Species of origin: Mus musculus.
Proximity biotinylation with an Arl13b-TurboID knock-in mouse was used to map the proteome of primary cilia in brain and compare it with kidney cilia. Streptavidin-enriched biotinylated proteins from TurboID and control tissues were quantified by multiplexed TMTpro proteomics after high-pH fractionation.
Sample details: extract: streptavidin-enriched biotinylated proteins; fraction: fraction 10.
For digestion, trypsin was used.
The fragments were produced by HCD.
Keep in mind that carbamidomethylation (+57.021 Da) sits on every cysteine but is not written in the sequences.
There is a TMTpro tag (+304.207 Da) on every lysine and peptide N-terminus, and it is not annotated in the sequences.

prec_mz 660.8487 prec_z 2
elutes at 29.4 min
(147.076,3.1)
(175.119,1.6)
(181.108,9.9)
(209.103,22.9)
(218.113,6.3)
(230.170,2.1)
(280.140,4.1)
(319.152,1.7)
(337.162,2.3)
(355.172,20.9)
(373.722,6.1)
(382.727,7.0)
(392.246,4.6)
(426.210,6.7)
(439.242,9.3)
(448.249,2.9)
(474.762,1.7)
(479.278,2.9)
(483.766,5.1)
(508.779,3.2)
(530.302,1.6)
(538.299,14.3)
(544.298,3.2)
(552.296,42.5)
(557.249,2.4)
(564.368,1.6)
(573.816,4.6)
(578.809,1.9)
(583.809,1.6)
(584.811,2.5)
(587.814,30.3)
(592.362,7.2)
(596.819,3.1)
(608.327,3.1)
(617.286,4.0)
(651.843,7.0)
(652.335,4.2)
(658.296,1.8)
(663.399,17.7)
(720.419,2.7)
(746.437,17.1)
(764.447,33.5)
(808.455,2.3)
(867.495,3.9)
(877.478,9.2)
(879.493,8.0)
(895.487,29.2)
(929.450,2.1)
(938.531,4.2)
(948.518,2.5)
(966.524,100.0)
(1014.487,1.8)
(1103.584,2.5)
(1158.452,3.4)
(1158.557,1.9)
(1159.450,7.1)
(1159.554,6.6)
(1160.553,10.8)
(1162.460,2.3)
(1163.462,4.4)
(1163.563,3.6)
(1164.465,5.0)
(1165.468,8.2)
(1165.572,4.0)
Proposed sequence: SSLATMAHAQ
ID confidence: firm
Cleavages seen: 9 of 9; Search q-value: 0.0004; Protein match: 2-oxoglutarate dehydrogenase complex component E1 (Ogdh, Q60597); Neutral mass: 1319.683 Da
Annotated peaks: 147.08 [y1], 181.11 [int. AH-CO], 209.10 [int. AH], 218.11 [y2], 280.14 [int. AHA], 337.16 [y3-H2O], 355.17 [y3], 392.25 [b1], 426.21 [y4], 479.28 [b2], 552.30 [b8^2], 557.25 [y5], 564.37 [a3], 578.81 [b9-H2O^2], 587.81 [b9^2], 592.36 [b3], 651.84 [p-H2O^2], 652.34 [p-NH3^2], 658.30 [y6], 663.40 [b4], 746.44 [b5-H2O], 764.45 [b5], 867.50 [a6], 877.48 [b6-H2O], 895.49 [b6], 929.45 [y9], 938.53 [a7], 948.52 [b7-H2O], 966.52 [b7], 1103.58 [b8]